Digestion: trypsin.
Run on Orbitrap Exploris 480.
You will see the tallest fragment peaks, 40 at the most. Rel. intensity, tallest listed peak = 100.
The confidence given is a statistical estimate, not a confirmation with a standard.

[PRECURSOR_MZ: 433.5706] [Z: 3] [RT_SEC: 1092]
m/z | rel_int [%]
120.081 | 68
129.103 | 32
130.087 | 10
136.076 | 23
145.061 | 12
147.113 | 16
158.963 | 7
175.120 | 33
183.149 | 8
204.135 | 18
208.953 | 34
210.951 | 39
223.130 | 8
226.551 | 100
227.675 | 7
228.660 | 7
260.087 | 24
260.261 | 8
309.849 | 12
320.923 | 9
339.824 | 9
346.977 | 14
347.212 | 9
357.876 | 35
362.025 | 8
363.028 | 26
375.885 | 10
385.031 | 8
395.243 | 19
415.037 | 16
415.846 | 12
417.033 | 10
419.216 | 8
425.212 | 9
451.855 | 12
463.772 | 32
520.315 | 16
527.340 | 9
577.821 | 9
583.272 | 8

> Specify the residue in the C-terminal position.
R (arginine).

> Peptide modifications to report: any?
None.

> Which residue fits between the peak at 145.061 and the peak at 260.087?
Between the peaks lies a gap of 115.026, matching aspartate (D), for which the residue mass is 115.027.

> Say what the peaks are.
{"175.120": "y1 +R", "527.340": "y4 +PVR", "395.243": "y6^2 +YV", "463.772": "y7^2 +H", "520.315": "y8^2 +I", "347.212": "y8^3", "577.821": "y9^2 +D", "145.061": "b2 +SG", "260.087": "b3 +D", "136.076": "Imm-Y"}

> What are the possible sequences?
SGDIHYVPVRR - 99%